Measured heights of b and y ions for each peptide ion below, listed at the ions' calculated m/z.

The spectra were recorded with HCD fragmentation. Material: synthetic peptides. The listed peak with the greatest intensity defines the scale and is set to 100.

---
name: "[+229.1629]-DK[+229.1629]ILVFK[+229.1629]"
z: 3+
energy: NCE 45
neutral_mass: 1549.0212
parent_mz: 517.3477
moz: [345.197,351.731,376.276,408.273,464.815,514.349,523.344,587.884,603.423,622.413,702.455,735.497,815.539,848.581,928.623,1027.692]
int: [77.0,67.0,75.0,78.0,87.0,26.0,100.0,4.0,16.0,56.0,25.0,41.0,23.0,14.0,21.0,8.0]
assignment: ["b1","b2++","y1","b3++","b4++","b5++","y2","b6++","y6++","y3","b2","y4","b3","y5","b4","b5"]

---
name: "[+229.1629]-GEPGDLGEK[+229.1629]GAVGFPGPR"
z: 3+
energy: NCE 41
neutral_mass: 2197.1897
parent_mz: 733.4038
moz: [175.119,272.172,287.192,329.193,416.234,426.246,513.287,570.308,573.314,607.864,630.336,671.374,672.385,685.335,699.885,700.896,729.404,735.404,757.438,784.938,798.419,800.441,813.449,814.952,843.462,855.441,857.463,886.983,891.989,956.510,984.484,1012.546,1214.721,1341.741,1343.763,1400.785]
int: [14.0,10.0,37.0,6.0,100.0,44.0,4.0,7.0,6.0,18.0,18.0,6.0,9.0,65.0,12.0,12.0,9.0,17.0,36.0,9.0,6.0,7.0,22.0,4.0,3.0,6.0,18.0,6.0,18.0,3.0,7.0,5.0,2.0,2.0,1.0,3.0]
assignment: ["y1","y2","b1","y3","b2","y4","b3","b4","y5","y10++","y6","b9++","y11++","b5","b10++","y12++","y7","b11++","y13++","b12++","b6","y8","b13++","y14++","y15++","b7","y9","b14++","y16++","y17++","b8","b17++","y10","b9","y11","y12"]

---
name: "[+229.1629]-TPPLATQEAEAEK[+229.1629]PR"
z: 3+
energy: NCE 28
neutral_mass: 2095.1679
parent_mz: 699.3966
moz: [175.119,272.172,315.218,331.218,379.740,415.258,479.780,515.298,579.819,629.430,638.407,643.849,694.373,709.445,729.891,758.472,810.492,829.509,834.960,883.486,913.009,958.552,961.535,1158.632,1267.673,1286.690,1467.753]
int: [4.0,10.0,24.0,73.0,2.0,24.0,3.0,23.0,4.0,4.0,9.0,5.0,19.0,17.0,3.0,5.0,6.0,9.0,10.0,100.0,11.0,6.0,4.0,4.0,4.0,2.0,4.0]
assignment: ["y1","y2","y3++","b1","y4++","y5++","y6++","y7++","y8++","y3","b4","y9++","y10++","b5","y11++","y4","b6","y5","y13++","y14++","b13++","y6","b14++","y8","b10","y9","b12"]

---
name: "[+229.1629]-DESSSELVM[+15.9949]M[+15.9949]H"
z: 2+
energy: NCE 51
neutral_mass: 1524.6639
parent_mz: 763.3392
moz: [156.077,303.112,345.197,474.240,561.272,648.304,735.336,864.378,977.462]
int: [100.0,3.0,33.0,25.0,17.0,20.0,24.0,45.0,9.0]
assignment: ["y1","y2","b1","b2","b3","b4","b5","b6","b7"]

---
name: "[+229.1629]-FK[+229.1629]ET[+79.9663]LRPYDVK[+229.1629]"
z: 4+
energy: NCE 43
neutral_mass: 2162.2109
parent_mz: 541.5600
moz: [336.201,367.752,376.276,377.239,425.747,432.273,475.344,503.798,560.340,590.371,753.434,787.431,850.487]
int: [2.0,18.0,76.0,11.0,12.0,37.0,100.0,11.0,27.0,41.0,13.0,5.0,34.0]
assignment: ["y6+++","b2++","y1","b1","y5++","b3++","y2","y6++","y7++","y3","y4","b8++","y5"]

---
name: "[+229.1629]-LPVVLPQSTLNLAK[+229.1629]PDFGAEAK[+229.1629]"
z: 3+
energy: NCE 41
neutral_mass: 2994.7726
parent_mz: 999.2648
moz: [343.254,376.276,440.307,447.313,539.375,576.355,638.444,647.393,704.414,710.914,746.432,751.528,802.974,851.482,859.996,916.538,966.509,1010.578,1063.562,1123.133,1146.690,1164.719,1420.820,1491.857,1718.984]
int: [100.0,24.0,15.0,27.0,43.0,10.0,54.0,5.0,11.0,5.0,4.0,35.0,3.0,27.0,2.0,2.0,5.0,2.0,43.0,5.0,1.0,1.0,4.0,3.0,1.0]
assignment: ["b1","y1","b2","y2","b3","y3","b4","y4","y5","y9++","y10++","b5","y11++","y6","y12++","y13++","y7","y15++","y8","y17++","b17++","b9","y9","y10","y12"]

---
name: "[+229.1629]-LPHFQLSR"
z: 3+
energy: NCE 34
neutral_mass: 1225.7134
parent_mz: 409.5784
moz: [175.119,262.151,289.187,343.254,362.721,375.235,394.214,426.750,440.307,442.741,503.294,577.366,650.362,724.434,787.421,884.474]
int: [13.0,7.0,27.0,100.0,4.0,25.0,6.0,7.0,39.0,5.0,39.0,27.0,49.0,2.0,4.0,2.0]
assignment: ["y1","y2","b3++","b1","b4++","y3","y6++","b5++","b2","y7++","y4","b3","y5","b4","y6","y7"]

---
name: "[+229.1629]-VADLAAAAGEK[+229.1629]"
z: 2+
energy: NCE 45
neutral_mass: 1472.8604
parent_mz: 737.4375
moz: [329.239,376.276,400.276,505.318,515.303,562.340,628.387,633.377,699.424,704.414,770.461,775.451,841.498,846.488,912.535,959.572,1145.636]
int: [46.0,30.0,19.0,6.0,100.0,15.0,23.0,12.0,25.0,8.0,16.0,7.0,7.0,4.0,2.0,3.0,1.0]
assignment: ["b1","y1","b2","y2","b3","y3","b4","y4","b5","y5","b6","y6","b7","y7","b8","y8","y10"]

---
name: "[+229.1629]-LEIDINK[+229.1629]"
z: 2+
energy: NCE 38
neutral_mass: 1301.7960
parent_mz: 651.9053
moz: [343.254,376.276,472.297,490.319,585.381,603.403,700.408,718.430,813.492,831.514,927.535,960.556]
int: [85.0,60.0,100.0,53.0,22.0,67.0,91.0,29.0,16.0,21.0,9.0,21.0]
assignment: ["b1","y1","b2","y2","b3","y3","b4","y4","b5","y5","b6","y6"]

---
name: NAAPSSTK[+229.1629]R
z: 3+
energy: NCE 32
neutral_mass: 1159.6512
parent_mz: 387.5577
moz: [175.119,186.087,257.124,317.216,360.732,404.248,452.774,488.293,523.811,807.489]
int: [8.0,13.0,5.0,1.0,5.0,24.0,100.0,43.0,15.0,3.0]
assignment: ["y1","b2","b3","y3++","y4++","y5++","y6++","y7++","y8++","y5"]